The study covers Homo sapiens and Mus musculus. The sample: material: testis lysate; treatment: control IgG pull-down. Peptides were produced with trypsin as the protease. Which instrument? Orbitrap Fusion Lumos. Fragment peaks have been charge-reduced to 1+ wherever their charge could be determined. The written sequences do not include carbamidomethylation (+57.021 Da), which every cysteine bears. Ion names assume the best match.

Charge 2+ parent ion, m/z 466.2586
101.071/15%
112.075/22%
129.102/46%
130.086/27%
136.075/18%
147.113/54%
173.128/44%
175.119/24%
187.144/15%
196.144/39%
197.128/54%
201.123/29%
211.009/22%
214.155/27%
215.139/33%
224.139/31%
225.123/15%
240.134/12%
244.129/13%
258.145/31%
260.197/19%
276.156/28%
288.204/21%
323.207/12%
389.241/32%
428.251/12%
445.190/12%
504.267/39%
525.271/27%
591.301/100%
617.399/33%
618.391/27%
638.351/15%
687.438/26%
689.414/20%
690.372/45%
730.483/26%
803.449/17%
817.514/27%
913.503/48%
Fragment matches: 591.301 = y_5+, 147.113 = y_1+, 129.102 = y_1-H2O+, 690.372 = y_6+, 504.267 = y_4+, 389.241 = y_3+, 258.145 = y_2-H2O+, 224.139 = b_2-H2O+, 276.156 = y_2+, 214.155 = a_2+, 130.086 = y_1-NH3+, 525.271 = b_5-H2O+, 803.449 = y_7+, 101.071 = a_1+, 225.123 = b_2-NH3+, 638.351 = b_6-H2O+, 445.190 = int SN(deam)LE, 323.207 = b_3-H2O+, 428.251 = b_4+
Best candidate: QLVSN(deam)LEK
ID confidence: low
Lower-ranked matches: QIVSN(deam)LEK [low]